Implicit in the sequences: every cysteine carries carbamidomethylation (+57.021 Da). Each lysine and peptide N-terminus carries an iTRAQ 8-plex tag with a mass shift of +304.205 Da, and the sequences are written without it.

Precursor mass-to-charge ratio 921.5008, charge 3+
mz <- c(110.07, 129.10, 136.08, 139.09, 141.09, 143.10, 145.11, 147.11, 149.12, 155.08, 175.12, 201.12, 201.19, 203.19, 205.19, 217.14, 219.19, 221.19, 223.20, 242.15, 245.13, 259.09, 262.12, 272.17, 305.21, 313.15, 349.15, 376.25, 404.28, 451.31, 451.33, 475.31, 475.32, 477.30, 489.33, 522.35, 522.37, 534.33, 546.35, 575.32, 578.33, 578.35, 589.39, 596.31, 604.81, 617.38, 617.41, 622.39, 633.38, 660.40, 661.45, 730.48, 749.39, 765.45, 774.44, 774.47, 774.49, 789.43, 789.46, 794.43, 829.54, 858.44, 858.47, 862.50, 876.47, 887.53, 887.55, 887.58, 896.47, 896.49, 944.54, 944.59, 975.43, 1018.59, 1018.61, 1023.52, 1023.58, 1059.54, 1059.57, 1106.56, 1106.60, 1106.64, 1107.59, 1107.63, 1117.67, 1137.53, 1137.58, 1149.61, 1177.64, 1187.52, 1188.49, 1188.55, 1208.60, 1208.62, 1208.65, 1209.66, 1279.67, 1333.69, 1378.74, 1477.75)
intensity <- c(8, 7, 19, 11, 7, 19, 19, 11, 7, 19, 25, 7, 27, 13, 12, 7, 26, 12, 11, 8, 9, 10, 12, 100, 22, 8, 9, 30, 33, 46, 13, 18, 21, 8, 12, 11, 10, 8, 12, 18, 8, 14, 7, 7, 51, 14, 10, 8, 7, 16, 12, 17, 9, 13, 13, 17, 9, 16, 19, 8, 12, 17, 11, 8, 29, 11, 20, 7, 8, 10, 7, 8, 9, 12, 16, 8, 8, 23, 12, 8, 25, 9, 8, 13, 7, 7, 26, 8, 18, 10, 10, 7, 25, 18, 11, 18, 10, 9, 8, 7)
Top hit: VANAESFNAIGVLIYMDQAK (secure)
Monoisotopic mass: 2761.4934 Da; Order taken from the database: N3-A4, F7-N8, I10-G11, V12-I14, D17-Q18
Explained peaks: imm Y at 136.08, AIG internal at 242.15, tag ion at 305.21, b1 at 404.28, y1 at 451.31, b2 at 475.32, y2 at 522.35, y3-17 at 633.38, b4 at 660.40, y4 at 765.45, b5 at 789.43, b6-18 at 858.47, b6 at 876.47, y5 at 896.49, y6 at 1059.54, b8 at 1137.58, b9 at 1208.62, b11 at 1378.74

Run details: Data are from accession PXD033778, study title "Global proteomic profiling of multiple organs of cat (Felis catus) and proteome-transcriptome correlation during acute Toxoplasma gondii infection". The sample derives from Felis catus. Sample conditions: time: 7 days post-infection. Proteins were digested with trypsin. Data acquired on TripleTOF 5600.